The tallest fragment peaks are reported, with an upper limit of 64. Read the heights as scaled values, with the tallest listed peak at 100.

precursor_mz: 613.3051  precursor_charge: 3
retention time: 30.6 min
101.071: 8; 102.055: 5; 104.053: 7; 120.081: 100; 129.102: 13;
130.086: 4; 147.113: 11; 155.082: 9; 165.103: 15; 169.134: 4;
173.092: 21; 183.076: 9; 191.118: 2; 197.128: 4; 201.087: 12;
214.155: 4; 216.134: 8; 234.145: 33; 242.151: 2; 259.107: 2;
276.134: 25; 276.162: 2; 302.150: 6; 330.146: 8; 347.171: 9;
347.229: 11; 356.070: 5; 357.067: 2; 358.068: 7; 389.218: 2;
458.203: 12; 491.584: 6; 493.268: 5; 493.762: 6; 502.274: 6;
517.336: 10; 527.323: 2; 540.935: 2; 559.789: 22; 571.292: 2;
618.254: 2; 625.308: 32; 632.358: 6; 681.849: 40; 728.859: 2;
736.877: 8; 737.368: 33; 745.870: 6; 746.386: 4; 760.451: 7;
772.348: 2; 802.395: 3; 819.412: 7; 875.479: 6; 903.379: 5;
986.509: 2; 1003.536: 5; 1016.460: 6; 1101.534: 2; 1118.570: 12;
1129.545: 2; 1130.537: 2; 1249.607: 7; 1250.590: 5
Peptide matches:
1. EAFQLMDQDKDGIISK (high)
PTMs: none
Theoretical neutral mass: 1836.8928 Da
Precursor error: +0.4 ppm
Bond coverage: 13 of 15
Observed mass: 1836.893 Da
Residues whose order the peaks leave open: E1-A2, G12-I13
Fragment assignments:
ion	m/z
imm Q	101.071
a1	102.055
imm M	104.053
imm F	120.081
y1-H2O	129.102
y1-NH3	130.086
y1	147.113
a2	173.092
b2-H2O	183.076
b2	201.087
internal-QL-CO	214.155
y2-H2O	216.134
y2	234.145
internal-QL	242.151
internal-FQ	276.134
b3-H2O	330.146
internal-AFQ	347.171
y3	347.229
internal-FQL	389.218
b4-H2O	458.203
y9-H2O(2+)	493.268
y9-NH3(2+)	493.762
y9(2+)	502.274
y5	517.336
y10(2+)	559.789
b5-H2O	571.292
y11(2+)	625.308
y6	632.358
y12(2+)	681.849
y13-H2O(2+)	736.877
y13-NH3(2+)	737.368
y13(2+)	745.870
y7	760.451
y14(2+)	819.412
y8	875.479
y9-NH3	986.509
y9	1003.536
y10-NH3	1101.534
y10	1118.570
y11	1249.607

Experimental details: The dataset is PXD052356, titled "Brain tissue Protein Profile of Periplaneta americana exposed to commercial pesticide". Organism of origin: Periplaneta americana. Digest: trypsin. Measured on Q Exactive (HCD).